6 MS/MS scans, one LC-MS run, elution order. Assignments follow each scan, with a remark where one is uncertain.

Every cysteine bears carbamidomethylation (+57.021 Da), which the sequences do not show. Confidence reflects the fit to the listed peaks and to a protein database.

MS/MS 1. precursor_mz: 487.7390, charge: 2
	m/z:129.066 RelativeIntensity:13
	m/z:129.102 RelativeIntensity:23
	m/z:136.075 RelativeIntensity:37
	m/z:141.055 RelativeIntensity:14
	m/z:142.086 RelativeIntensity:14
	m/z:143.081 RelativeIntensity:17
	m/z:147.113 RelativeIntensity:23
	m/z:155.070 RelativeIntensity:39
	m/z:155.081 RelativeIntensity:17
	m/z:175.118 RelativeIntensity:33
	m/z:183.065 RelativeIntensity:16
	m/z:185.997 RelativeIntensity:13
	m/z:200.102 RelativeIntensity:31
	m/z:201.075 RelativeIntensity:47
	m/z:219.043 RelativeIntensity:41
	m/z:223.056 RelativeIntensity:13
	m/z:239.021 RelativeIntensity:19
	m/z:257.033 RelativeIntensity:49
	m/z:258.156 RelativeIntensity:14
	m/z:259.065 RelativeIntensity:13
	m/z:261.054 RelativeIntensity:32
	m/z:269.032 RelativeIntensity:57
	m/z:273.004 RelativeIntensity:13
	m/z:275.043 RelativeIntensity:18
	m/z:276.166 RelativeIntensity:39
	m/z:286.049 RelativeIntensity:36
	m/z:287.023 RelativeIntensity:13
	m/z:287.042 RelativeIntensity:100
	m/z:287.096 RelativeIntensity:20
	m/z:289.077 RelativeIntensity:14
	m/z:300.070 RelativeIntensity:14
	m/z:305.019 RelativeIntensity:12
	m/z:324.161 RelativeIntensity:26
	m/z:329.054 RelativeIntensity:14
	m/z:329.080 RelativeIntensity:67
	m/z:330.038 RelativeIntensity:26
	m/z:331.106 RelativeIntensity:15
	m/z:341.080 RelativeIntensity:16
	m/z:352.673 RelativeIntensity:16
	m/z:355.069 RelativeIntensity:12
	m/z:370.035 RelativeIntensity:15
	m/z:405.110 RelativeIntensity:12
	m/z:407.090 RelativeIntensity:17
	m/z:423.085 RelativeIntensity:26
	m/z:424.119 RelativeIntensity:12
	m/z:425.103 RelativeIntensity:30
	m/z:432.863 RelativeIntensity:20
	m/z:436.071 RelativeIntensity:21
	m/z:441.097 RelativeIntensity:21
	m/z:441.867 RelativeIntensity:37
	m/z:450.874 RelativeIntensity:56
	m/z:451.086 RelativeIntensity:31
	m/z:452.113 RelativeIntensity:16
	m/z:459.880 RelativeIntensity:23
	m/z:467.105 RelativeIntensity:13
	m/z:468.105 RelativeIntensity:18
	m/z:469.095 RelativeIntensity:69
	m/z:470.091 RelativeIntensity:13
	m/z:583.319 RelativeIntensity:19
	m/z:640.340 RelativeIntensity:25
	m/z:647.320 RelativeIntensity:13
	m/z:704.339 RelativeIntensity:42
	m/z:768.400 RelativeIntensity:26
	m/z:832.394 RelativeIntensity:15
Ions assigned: 143.08: b2, 175.12: y1, 200.10: b3, 324.16: y5++, 352.67: y6++, 583.32: y5-CH4SO, 640.34: y6-CH4SO, 647.32: y5, 704.34: y6, 768.40: y8-CH4SO, 832.39: y8
Potential peptides:
1. AAGAGPEM(ox)VR 65%

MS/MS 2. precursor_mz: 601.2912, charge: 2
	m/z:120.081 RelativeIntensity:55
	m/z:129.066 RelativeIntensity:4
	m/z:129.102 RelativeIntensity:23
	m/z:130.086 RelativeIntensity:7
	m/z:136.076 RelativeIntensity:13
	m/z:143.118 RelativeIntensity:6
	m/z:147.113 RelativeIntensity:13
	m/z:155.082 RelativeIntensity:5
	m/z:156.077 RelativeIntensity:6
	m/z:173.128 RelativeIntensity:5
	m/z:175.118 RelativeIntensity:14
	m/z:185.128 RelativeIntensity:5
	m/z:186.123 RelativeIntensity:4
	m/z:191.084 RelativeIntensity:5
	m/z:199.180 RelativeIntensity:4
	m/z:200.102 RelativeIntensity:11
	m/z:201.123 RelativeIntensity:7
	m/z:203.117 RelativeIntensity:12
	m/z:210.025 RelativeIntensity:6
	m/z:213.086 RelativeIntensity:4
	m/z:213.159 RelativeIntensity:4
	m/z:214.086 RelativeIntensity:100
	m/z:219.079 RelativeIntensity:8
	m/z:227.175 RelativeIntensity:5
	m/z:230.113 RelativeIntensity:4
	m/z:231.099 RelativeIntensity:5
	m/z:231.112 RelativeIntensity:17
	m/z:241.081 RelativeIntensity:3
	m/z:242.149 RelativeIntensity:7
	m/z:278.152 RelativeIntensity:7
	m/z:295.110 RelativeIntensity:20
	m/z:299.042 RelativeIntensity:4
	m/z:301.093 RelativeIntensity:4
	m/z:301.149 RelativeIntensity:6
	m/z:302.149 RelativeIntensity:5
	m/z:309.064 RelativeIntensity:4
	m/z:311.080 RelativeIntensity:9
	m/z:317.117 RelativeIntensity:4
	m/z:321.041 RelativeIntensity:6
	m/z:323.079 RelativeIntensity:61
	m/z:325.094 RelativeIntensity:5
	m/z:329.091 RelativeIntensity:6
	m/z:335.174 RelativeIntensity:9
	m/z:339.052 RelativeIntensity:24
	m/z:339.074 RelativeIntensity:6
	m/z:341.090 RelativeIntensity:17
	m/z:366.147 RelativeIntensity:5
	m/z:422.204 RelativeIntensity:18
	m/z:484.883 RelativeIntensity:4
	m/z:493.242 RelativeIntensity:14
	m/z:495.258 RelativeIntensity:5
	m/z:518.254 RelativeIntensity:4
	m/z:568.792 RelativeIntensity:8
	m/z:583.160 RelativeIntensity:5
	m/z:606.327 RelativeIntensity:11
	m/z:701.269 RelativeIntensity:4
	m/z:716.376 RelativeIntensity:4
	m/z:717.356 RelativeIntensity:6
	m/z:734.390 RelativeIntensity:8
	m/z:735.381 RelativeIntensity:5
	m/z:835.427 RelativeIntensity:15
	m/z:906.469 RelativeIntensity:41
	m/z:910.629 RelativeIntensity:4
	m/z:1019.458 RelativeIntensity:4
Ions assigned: 120.08: imm. F, 129.10: y1-H2O, 130.09: y1-NH3, 147.11: y1, 231.11: b2-CH4SO, 278.15: y2, 295.11: b2, 301.15: internal ATQ, 302.15: b3-CH4SO, 335.17: y3, 366.15: b3, 422.20: y4, 493.24: y5, 518.25: y10-H2O++, 568.79: prec-CH4SO++, 606.33: y6, 716.38: y7-H2O, 717.36: y7-NH3, 734.39: y7, 835.43: y8, 906.47: y9
Potential peptides:
1. FM(ox)ATQIASGMK at M+1 99%

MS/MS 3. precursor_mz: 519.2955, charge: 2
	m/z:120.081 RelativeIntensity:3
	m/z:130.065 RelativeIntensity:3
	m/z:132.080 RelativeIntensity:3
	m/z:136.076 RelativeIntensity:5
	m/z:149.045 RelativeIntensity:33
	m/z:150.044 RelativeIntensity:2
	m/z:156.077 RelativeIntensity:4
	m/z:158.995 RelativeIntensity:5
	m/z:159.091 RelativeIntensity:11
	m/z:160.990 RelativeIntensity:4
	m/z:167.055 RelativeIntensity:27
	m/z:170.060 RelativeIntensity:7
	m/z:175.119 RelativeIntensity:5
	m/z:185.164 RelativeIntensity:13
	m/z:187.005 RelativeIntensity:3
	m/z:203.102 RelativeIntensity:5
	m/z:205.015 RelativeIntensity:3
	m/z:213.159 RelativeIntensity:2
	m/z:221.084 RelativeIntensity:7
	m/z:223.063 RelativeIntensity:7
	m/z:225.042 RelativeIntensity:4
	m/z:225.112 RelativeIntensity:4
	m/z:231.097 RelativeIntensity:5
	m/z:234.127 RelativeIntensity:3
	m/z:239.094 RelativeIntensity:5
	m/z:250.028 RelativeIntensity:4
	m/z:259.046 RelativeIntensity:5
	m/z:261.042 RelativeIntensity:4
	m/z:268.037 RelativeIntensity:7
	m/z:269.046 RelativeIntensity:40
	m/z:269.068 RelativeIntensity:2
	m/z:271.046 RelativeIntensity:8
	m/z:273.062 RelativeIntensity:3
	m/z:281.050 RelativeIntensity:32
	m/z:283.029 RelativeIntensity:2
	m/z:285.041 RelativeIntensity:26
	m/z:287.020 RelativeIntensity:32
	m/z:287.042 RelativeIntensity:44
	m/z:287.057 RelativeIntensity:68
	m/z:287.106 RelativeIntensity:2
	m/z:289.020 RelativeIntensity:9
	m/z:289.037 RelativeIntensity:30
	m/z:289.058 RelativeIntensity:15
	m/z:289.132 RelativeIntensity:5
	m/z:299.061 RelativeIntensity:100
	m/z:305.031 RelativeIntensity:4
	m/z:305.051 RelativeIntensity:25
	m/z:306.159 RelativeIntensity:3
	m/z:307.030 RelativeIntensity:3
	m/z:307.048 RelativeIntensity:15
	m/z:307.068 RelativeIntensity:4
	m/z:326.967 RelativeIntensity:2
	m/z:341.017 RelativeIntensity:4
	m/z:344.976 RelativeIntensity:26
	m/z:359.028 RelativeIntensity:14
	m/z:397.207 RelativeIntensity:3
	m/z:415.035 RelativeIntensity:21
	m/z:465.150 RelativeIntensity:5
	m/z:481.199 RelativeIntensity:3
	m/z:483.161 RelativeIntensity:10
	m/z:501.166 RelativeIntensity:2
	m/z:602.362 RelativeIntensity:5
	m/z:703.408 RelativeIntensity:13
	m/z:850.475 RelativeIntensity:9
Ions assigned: none made
Potential peptides: not identified

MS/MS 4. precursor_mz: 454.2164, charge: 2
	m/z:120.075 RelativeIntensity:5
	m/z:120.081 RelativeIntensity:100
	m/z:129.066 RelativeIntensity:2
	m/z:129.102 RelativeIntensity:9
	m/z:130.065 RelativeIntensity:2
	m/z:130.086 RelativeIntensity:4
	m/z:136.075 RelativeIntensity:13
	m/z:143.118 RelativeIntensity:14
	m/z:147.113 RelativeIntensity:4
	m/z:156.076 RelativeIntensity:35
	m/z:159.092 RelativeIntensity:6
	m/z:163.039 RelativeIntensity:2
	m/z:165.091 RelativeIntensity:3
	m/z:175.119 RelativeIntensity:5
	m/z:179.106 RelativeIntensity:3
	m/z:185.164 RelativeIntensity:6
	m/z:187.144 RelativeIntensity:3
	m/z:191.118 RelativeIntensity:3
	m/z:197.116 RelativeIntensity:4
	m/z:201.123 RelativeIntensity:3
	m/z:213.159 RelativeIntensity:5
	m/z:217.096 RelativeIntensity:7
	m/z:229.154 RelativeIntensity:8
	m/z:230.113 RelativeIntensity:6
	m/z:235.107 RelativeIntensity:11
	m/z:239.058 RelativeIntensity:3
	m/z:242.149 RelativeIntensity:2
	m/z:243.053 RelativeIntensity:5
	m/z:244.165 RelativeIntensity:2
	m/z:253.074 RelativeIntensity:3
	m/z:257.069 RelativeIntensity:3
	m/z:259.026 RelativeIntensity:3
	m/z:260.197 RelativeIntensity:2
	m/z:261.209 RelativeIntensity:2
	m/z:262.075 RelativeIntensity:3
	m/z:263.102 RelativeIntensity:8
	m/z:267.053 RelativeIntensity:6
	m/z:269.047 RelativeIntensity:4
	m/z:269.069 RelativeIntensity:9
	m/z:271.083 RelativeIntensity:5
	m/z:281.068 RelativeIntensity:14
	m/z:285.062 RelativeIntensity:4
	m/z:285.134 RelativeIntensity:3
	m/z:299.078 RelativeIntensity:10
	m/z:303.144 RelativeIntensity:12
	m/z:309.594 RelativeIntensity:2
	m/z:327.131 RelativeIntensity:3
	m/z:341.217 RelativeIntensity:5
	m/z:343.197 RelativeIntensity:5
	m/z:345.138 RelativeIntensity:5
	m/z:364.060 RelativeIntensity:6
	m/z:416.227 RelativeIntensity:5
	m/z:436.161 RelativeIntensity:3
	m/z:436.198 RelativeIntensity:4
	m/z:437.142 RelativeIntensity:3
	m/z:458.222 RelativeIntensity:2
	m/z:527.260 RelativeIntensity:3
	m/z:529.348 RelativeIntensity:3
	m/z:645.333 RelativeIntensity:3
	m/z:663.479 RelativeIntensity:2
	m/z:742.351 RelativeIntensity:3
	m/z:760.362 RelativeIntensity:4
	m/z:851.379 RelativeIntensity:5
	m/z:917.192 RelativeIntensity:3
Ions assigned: 120.08: imm. F, 156.08: y1, 230.11: internal TQ, 235.11: a2, 242.15: internal QL, 263.10: b2, 285.13: y2-H2O, 303.14: y2, 327.13: internal DTQ-H2O, 343.20: internal TQL, 345.14: internal DTQ, 416.23: y3, 458.22: internal DTQL, 527.26: y4-NH3, 645.33: y5, 742.35: y6-H2O, 760.36: y6
Potential peptides:
1. FDTQLFH 98%

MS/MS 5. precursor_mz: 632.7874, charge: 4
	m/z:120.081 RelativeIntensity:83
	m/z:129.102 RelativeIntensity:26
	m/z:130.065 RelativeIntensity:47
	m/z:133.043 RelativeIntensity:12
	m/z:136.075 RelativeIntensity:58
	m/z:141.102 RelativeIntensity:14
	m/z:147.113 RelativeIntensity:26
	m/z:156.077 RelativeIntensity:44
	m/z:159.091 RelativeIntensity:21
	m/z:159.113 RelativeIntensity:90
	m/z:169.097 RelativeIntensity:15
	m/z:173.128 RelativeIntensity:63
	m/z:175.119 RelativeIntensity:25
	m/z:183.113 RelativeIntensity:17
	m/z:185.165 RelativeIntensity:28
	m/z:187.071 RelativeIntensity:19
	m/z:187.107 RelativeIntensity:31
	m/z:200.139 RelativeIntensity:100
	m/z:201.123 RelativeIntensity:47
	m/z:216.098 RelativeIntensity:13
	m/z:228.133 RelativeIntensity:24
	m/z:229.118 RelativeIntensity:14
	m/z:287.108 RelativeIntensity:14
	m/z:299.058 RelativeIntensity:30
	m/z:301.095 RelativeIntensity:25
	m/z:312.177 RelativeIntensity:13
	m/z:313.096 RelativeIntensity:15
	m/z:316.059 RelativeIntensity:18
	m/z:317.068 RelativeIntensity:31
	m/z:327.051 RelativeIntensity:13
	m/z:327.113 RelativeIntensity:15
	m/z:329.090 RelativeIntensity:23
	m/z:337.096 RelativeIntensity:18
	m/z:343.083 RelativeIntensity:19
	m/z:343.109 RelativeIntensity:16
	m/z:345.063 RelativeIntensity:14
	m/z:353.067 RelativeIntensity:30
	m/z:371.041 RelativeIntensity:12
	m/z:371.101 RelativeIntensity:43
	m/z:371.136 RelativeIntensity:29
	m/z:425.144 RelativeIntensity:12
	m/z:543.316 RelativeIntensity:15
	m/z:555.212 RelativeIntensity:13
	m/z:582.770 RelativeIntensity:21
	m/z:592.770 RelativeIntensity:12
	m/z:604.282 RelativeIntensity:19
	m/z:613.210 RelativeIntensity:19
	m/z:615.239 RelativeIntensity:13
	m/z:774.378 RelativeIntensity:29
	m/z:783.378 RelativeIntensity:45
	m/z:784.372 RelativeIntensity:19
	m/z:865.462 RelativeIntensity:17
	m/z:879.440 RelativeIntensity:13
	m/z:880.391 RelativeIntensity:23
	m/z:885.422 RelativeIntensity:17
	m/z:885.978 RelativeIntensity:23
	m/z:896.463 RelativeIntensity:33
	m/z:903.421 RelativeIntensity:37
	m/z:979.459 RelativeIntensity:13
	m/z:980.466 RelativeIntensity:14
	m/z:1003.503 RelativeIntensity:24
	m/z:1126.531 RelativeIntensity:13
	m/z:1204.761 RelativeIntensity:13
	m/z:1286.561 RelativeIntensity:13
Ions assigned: 120.08: imm. F, 133.04: imm. C(cam), 136.08: imm. Y, 159.11: a2, 169.10: b2-H2O, 175.12: y1, 187.11: b2, 312.18: y2, 604.28: y4, 880.39: y6, 979.46: y7, 980.47: y7 isotope, 1126.53: y8, 1286.56: y9
Potential peptides:
1. SVLQHTSNDPYCFVEFYEHR 90%

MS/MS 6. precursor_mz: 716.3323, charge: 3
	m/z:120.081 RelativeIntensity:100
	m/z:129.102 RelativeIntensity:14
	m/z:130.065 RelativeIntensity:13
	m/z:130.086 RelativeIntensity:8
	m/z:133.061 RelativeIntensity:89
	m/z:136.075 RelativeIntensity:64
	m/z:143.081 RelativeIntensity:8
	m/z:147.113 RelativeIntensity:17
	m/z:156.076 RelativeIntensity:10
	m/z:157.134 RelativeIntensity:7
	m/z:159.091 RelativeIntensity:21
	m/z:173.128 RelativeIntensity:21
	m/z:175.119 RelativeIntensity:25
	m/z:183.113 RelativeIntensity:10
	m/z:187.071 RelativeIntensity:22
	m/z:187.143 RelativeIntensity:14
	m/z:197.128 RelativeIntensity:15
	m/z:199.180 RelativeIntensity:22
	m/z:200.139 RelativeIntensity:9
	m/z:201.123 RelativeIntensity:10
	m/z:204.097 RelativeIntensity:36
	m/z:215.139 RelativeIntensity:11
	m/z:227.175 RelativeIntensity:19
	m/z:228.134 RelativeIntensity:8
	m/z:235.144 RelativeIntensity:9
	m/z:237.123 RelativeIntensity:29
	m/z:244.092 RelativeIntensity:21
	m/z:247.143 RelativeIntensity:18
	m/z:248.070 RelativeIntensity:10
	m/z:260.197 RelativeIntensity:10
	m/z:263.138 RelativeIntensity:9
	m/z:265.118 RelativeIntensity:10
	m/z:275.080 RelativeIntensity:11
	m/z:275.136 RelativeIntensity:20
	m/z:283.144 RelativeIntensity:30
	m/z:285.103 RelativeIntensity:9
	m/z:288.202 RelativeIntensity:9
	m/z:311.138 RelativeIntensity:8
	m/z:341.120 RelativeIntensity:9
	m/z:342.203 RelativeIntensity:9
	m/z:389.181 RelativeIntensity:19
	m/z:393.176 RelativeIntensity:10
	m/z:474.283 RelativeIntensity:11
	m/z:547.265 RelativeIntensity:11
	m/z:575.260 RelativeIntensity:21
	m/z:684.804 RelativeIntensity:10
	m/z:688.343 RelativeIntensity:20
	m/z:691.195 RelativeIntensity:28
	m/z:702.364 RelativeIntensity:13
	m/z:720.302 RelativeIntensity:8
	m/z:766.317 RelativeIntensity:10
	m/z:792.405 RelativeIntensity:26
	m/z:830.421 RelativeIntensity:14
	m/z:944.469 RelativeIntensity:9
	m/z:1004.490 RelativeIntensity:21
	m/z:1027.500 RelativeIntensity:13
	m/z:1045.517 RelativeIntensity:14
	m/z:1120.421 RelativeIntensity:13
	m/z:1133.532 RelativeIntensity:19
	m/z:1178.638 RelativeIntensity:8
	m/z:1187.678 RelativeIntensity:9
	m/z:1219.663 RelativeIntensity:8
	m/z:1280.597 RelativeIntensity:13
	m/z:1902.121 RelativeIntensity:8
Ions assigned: 120.08: imm. F, 136.08: imm. Y, 159.09: imm. W, 175.12: y1, 237.12: a2, 265.12: b2, 288.20: y2, 393.18: b3, 474.28: y3, 702.36: y5, 766.32: b6, 830.42: y6, 1004.49: y8, 1133.53: y9, 1280.60: y10
Potential peptides:
1. TYQVCNVFESSQNNWLR at M+2 99%

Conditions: Biological source: Homo sapiens. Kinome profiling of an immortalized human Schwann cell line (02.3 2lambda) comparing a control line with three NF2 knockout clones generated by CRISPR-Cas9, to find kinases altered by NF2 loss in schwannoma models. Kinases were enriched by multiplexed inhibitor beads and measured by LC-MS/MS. Sample details: strain: hTERT ipn02.3 2lambda Schwann cell line; material: cultured Schwann cells; genotype: NF2 knockout; clone: NF2 knockout clone 3; medium: DMEM with 10% fetal bovine serum; extract: multiplexed kinase inhibitor bead (MIB) enrichment. Proteolysis: trypsin. The spectra come from Q Exactive HF, and fragmentation was by HCD.